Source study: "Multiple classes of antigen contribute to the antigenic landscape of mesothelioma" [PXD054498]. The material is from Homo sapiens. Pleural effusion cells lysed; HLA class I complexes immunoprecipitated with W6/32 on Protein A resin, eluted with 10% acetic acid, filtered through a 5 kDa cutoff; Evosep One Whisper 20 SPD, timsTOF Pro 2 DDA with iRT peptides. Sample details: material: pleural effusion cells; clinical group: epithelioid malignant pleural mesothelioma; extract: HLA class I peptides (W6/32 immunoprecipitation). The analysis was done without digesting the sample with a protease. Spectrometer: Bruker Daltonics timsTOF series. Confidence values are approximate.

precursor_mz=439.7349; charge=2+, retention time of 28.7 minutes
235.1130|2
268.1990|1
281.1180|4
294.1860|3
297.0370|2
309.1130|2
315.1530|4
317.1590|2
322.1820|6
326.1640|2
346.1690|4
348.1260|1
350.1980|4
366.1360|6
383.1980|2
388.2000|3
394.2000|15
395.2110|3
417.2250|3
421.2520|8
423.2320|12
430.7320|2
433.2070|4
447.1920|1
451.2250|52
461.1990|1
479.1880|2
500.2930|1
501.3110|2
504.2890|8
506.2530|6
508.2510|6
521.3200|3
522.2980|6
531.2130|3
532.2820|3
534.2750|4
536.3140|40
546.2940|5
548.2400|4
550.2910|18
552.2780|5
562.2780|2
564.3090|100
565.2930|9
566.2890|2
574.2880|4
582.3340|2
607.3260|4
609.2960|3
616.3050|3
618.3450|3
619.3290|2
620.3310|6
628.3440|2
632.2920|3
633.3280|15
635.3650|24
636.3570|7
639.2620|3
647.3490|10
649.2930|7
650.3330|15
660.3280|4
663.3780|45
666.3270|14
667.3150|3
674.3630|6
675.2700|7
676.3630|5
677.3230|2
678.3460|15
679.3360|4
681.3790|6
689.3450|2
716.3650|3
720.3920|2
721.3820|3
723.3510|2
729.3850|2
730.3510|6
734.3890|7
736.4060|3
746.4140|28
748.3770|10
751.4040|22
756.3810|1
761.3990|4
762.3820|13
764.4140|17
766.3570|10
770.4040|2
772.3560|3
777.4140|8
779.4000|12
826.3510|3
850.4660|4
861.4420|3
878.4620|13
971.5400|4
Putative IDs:
* TGGVIGIDF, 0.99
Molecular formula: C40H63N9O13; Explained intensity: 32%; From protein: DNA-dependent protein kinase catalytic subunit (PRKDC, P78527); Residues: 3934-3942; Measured neutral mass: 877.455 Da
Explained peaks: 281.1180: y2; 394.2000: y3; 451.2250: y4; 564.3090: y5; 663.3780: y6; 720.3920: y7; 777.4140: y8; 433.2070: y4-H2O; 546.2940: y5-H2O; 430.7320: parent-H2O++; 878.4620: parent